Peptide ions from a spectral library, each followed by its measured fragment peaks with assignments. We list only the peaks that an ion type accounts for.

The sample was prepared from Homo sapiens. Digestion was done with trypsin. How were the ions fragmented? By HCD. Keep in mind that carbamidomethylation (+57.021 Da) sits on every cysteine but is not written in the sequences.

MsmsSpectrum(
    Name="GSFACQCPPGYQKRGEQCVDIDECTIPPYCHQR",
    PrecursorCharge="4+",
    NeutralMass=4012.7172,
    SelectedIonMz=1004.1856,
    ions=[
    (289.097, 3.5, "internal CQ"),
    (292.129, 3.8, "b3+"),
    (363.166, 4.5, "b4+"),
    (430.695, 9.9, "y6++"),
    (440.237, 1.5, "y3+"),
    (449.128, 1.5, "internal CQC"),
    (479.222, 49.4, "y7++"),
    (523.196, 2.3, "b5+"),
    (600.266, 2.6, "y4+"),
    (651.251, 2.3, "b6+"),
    (763.327, 2.6, "y5+"),
    (783.318, 2.0, "internal PPYCHQ"),
    (793.274, 2.2, "b7-H2O+"),
    (811.283, 5.3, "b7+"),
    (860.383, 18.9, "y6+"),
    (940.410, 5.6, "y7-NH3+"),
    (957.435, 100.0, "y7+"),
    (1068.478, 3.2, "y26+++"),
    (1070.522, 3.8, "y8+"),
    (1163.496, 5.8, "b20++"),
    (1171.568, 2.7, "y9+"),
    (1220.033, 2.5, "b21++"),
    (1277.553, 7.1, "b22++"),
    (1342.067, 3.9, "b23++"),
    (1422.085, 1.7, "b24++"),
    (1463.606, 5.6, "b13-H2O+"),
    (1472.609, 3.3, "b25++")
]
)
How sure: 0.99

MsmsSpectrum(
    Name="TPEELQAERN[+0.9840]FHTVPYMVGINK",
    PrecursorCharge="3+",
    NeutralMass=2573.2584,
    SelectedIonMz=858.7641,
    ions=[
    (110.072, 23.9, "imm H"),
    (129.103, 42.9, "y1-H2O+"),
    (130.087, 14.3, "y1-NH3+"),
    (147.113, 21.8, "y1+"),
    (171.113, 33.8, "a2+"),
    (199.108, 35.0, "b2+"),
    (209.093, 9.9, "internal PE-H2O"),
    (227.103, 14.0, "internal PE"),
    (233.129, 10.7, "internal PY-CO"),
    (244.130, 21.5, "y2-NH3+"),
    (261.125, 16.2, "internal PY"),
    (261.157, 61.9, "y2+"),
    (285.134, 23.5, "internal FH"),
    (310.140, 9.1, "b3-H2O+"),
    (328.151, 15.9, "b3+"),
    (356.146, 16.5, "internal PEE"),
    (392.164, 14.8, "internal PYM"),
    (431.262, 37.1, "y4+"),
    (457.194, 23.3, "b4+"),
    (461.248, 8.0, "y8++"),
    (491.233, 8.4, "internal VPYM"),
    (530.332, 15.4, "y5+"),
    (548.255, 11.7, "internal PYMVG"),
    (570.277, 9.4, "b5+"),
    (585.276, 18.7, "b10++"),
    (629.836, 9.6, "y11++"),
    (694.364, 9.9, "y12-H2O++"),
    (703.370, 12.1, "y12++"),
    (718.334, 11.9, "b12-H2O++"),
    (727.340, 27.3, "b12++"),
    (768.859, 30.8, "b13-H2O++"),
    (777.864, 27.5, "b13++"),
    (818.393, 28.6, "b14-H2O++"),
    (825.080, 13.9, "y21+++"),
    (825.414, 26.4, "y21+++ iso1"),
    (827.399, 25.1, "b14++"),
    (852.758, 16.2, "p-H2O+++"),
    (853.093, 43.7, "p-NH3+++"),
    (921.488, 100.0, "y8+"),
    (938.976, 8.2, "y16++"),
    (957.461, 10.5, "b16++"),
    (1003.003, 8.5, "y17++"),
    (1020.556, 14.6, "y9+"),
    (1022.982, 8.4, "b17++"),
    (1059.538, 8.0, "y18++"),
    (1060.048, 11.9, "y18++ iso1"),
    (1101.024, 9.6, "b19++"),
    (1101.527, 17.4, "b19++ iso1"),
    (1121.605, 17.8, "y10+"),
    (1169.547, 30.2, "b10+"),
    (1316.612, 11.3, "b11+")
]
)
How sure: 0.98

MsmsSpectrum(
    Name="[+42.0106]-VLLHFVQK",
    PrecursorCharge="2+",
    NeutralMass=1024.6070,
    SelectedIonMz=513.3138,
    ions=[
    (110.072, 58.7, "imm H"),
    (114.092, 39.8, "a1+"),
    (120.082, 46.5, "imm F"),
    (129.103, 64.9, "y1-H2O+"),
    (130.087, 41.2, "y1-NH3+"),
    (142.087, 14.0, "b1+"),
    (147.114, 47.8, "y1+"),
    (228.135, 7.2, "internal VQ"),
    (251.152, 32.1, "internal LH"),
    (255.172, 82.9, "b2+"),
    (257.139, 10.8, "internal HF-CO"),
    (257.162, 31.0, "y2-H2O+"),
    (258.145, 59.6, "y2-NH3+"),
    (275.172, 28.1, "y2+"),
    (285.135, 34.8, "internal HF"),
    (329.689, 44.4, "y5++"),
    (364.235, 19.5, "internal LLH"),
    (368.254, 11.9, "b3+"),
    (374.242, 32.6, "y3+"),
    (384.207, 22.4, "internal HFV"),
    (386.230, 18.9, "y6++"),
    (398.221, 39.7, "internal LHF"),
    (442.774, 36.1, "y7++"),
    (497.291, 22.4, "internal LHFV"),
    (505.314, 37.9, "b4+"),
    (511.305, 12.4, "internal LLHF"),
    (521.312, 63.0, "y4+"),
    (652.384, 38.4, "b5+"),
    (658.371, 100.0, "y5+"),
    (751.453, 30.6, "b6+"),
    (771.456, 65.7, "y6+"),
    (879.514, 7.0, "b7+"),
    (884.539, 32.1, "y7+")
]
)
How sure: 0.99

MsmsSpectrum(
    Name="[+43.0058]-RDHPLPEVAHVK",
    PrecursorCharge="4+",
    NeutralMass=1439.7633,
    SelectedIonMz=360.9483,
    ions=[
    (129.102, 16.8, "y1-H2O+"),
    (130.086, 13.9, "y1-NH3+"),
    (147.113, 22.3, "y1+"),
    (183.149, 36.8, "internal PL-CO"),
    (192.124, 10.4, "y3++"),
    (199.108, 19.8, "internal PE-CO"),
    (200.114, 6.6, "b1+"),
    (209.103, 25.3, "internal AH"),
    (209.140, 20.7, "internal HV-CO"),
    (211.144, 8.8, "internal PL"),
    (226.604, 11.9, "b3++"),
    (227.103, 35.3, "internal PE"),
    (227.642, 5.8, "y4++"),
    (237.135, 19.1, "internal HV"),
    (246.181, 15.2, "y2+"),
    (275.130, 11.9, "b4++"),
    (298.115, 7.4, "b2-NH3+"),
    (308.172, 24.1, "internal VAH"),
    (315.141, 33.5, "b2+"),
    (326.170, 9.9, "internal PEV"),
    (331.672, 27.4, "b5++"),
    (383.240, 19.0, "y3+"),
    (390.224, 18.8, "y7++"),
    (407.240, 4.5, "internal VAHV"),
    (424.205, 16.4, "a3+"),
    (434.189, 4.2, "b3-H2O+"),
    (435.172, 13.8, "b3-NH3+"),
    (437.215, 6.7, "internal EVAH"),
    (444.719, 10.4, "b7++"),
    (452.200, 100.0, "b3+"),
    (454.277, 18.2, "y4+"),
    (534.267, 18.2, "internal PEVAH"),
    (553.346, 15.4, "y5+"),
    (634.341, 8.2, "a5+"),
    (645.309, 6.1, "b5-NH3+"),
    (662.336, 27.5, "b5+"),
    (664.378, 4.9, "y6-H2O+"),
    (682.389, 15.1, "y6+"),
    (779.443, 6.1, "y7+")
]
)
How sure: 0.99